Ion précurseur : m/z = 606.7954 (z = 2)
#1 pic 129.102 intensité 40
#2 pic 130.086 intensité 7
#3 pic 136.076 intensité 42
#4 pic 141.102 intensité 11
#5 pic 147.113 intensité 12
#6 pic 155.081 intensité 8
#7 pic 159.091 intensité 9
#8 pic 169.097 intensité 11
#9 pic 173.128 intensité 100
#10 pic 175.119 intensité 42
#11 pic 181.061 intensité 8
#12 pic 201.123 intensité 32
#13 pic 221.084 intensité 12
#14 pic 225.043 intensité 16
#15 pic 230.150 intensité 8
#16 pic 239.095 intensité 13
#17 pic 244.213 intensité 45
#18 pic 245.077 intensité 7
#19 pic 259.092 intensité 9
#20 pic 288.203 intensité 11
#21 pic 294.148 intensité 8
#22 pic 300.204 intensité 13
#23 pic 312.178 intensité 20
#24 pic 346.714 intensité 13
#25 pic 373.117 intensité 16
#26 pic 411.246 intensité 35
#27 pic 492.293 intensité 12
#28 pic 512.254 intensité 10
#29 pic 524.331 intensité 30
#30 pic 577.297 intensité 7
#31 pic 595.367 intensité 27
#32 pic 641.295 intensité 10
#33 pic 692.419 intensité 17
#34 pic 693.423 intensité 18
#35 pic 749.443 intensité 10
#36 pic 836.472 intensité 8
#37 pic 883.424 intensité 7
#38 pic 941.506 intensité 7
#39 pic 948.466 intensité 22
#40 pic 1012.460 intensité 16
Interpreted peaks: y1+ +K at 147.113; y2+ +M[+15.9949] at 294.148; y4+ +AF at 512.254; y5+ +E at 641.295; y7+ +EI at 883.424; y8+ +E at 1012.460; b2+ +TV at 201.123; y1-H2O+ at 129.102; y1-NH3+ at 130.086; y2-CH4SO+ at 230.150; y5-CH4SO+ at 577.297; y8-CH4SO+ at 948.466; a2+ at 173.128
Suggested sequence: TVEEIEAFM[+15.9949]K (prob. 99%)
Modified residues: oxidation on M9 | Intensity explained: 37% | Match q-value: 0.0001 | Protein match: Xaa-Pro dipeptidase (EHI_010070, C4M0S1) | Order taken from the database: T1-V2, E4-I5, A7-F8

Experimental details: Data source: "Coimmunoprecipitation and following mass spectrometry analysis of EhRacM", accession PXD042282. Sample from Entamoeba histolytica HM-1:IMSS. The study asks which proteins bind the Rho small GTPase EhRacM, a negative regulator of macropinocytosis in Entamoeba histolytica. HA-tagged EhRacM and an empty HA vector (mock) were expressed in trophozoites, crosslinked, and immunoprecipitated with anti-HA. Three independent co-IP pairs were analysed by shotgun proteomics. Sample conditions: strain: HM-1:IMSS; material: trophozoites; genotype: empty vector (pEhEx-HA mock); treatment: DSP crosslinking; medium: BIS medium; extract: anti-HA co-immunoprecipitation eluate. Digestion of the proteins employed trypsin. MS used: Orbitrap Fusion Lumos.